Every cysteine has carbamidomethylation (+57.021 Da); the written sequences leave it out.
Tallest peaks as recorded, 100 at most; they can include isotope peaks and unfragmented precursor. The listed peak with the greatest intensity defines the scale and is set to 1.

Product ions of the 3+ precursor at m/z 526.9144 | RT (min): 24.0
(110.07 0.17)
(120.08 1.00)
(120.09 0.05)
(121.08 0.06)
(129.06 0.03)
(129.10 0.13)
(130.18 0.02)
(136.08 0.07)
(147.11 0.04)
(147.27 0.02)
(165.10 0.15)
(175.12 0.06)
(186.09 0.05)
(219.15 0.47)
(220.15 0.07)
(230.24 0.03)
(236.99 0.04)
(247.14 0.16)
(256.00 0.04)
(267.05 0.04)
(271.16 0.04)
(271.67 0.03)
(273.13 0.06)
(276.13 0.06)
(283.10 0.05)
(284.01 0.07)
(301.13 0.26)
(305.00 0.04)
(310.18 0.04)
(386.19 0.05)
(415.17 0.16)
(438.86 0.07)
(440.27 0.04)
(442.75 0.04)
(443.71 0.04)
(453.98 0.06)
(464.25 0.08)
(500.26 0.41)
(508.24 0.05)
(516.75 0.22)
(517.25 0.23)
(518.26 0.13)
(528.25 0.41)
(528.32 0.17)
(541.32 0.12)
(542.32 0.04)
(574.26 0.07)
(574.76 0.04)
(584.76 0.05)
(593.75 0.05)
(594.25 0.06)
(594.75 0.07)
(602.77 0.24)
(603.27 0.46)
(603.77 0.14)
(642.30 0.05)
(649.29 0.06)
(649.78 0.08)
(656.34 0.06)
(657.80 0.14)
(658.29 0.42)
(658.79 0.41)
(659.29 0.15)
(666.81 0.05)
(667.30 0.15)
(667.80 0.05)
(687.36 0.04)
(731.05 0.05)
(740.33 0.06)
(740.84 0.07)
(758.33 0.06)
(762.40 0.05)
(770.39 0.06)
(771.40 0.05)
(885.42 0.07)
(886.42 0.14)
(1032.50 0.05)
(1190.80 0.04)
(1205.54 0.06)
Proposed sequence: VFQGN[+0.9840]FDNDTHRK (98%)
PTMs: deamidation on N5
Chemical formula: C68H99N21O23
Error: -0.6 ppm
Explained intensity: 48%
From protein: EGF-like repeat and discoidin I-like domain-containing protein 3 (EDIL3, O43854)
Observed mass: 1577.721 Da
Order not shown by the fragments: H11-R12
Peak annotations: imm. H at 110.07, imm. F at 120.08, imm. F 13C at 121.08, y1-H2O at 129.10, y1 at 147.11, int QG at 186.09, a2 at 219.15, a2 13C at 220.15, b2 at 247.14, y4++ at 271.16, int FQ at 276.13, y3 at 440.27, y8-NH3++ at 508.24, y8++ at 516.75, y8++ 13C at 517.25, y4 at 541.32, y4 13C at 542.32, y9++ at 574.26, y9++ 13C at 574.76, y10-NH3++ at 594.25, y10-NH3++ 13C at 594.75, y10++ at 602.77, y5 at 656.34, y11-H2O++ at 657.80, y11-NH3++ at 658.29, y11++ at 666.81, y12++ at 740.33, y12++ 13C at 740.84, y6 at 770.39, y6 13C at 771.40, y7 at 885.42

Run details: The analysed material came from Homo sapiens. The peptides result from digestion with trypsin. Frag. method: HCD.